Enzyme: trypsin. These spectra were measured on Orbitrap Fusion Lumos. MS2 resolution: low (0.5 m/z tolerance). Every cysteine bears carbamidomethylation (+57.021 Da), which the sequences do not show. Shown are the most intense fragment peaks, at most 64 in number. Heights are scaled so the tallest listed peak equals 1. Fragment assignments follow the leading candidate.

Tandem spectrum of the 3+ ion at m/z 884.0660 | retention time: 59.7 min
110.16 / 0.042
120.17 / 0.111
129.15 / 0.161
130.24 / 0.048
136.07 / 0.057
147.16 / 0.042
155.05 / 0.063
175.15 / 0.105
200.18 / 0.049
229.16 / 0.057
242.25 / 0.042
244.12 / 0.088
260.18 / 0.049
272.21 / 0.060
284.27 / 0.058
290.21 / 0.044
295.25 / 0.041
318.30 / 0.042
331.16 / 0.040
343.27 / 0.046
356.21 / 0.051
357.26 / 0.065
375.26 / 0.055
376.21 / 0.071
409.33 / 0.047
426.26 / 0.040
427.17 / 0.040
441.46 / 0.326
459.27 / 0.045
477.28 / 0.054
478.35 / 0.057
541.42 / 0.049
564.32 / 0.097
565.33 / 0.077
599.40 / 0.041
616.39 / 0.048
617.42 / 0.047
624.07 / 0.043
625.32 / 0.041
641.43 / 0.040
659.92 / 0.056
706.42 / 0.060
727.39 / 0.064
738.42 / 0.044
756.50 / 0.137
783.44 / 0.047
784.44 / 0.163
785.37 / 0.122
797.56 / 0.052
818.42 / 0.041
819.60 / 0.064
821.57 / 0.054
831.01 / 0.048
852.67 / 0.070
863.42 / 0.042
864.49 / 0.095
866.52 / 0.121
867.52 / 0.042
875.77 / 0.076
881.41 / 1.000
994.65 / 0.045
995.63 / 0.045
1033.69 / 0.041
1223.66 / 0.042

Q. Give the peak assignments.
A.
| m/z | ion |
|---|---|
| 120.17 | imm(F) |
| 136.07 | imm(Y) |
| 175.15 | y1 |
| 242.25 | b2-H2O |
| 260.18 | b2 |
| 272.21 | y2-NH3 |
| 357.26 | b3-H2O |
| 375.26 | b3 |
| 441.46 | y8++ |
| 459.27 | y4-H2O |
| 477.28 | y4 |
| 564.32 | y5 |
| 599.40 | b5-H2O |
| 641.43 | b11++ |
| 727.39 | y6 |
| 784.44 | y7 |
| 818.42 | b7 |
| 863.42 | y8-H2O |
| 864.49 | y16-H2O++ or y8-NH3 |
| 881.41 | y8 |
| 994.65 | y9 |

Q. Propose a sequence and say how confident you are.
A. MKDELSNSQTFM(+15.99)GGNIPGYSSTNR
Posterior probability: 99%
Alternative assignments: nothing close

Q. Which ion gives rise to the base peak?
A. The ion y8 gives the peak at m/z 881.41; it corresponds to the last 8 residues (PGYSSTNR), charge 1+.

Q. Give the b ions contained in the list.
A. b2, b3, b7 and b11.

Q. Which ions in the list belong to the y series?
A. y1, y4, y5, y6, y7, y8 and y9.

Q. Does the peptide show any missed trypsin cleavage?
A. Uncut after K2; total 1.